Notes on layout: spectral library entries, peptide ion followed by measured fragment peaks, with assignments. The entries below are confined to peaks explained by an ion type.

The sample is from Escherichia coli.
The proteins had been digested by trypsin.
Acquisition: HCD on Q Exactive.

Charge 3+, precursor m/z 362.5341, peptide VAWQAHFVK
101.071 105 immonium Q
110.072 321 immonium H
120.080 103 immonium F
129.102 532 y1-H2O
130.086 457 y1-NH3
143.117 603 a2
147.113 533 y1
159.091 999 immonium W
171.112 204 b2
209.103 160 int. AH
230.129 591 int. AW-CO
258.122 197 int. AW
285.135 143 int. HF
337.160 160 int. QAH
356.172 193 int. AHF
393.249 204 y3
530.307 101 y4
601.343 319 y5
729.400 310 y6
Est. probability: 99%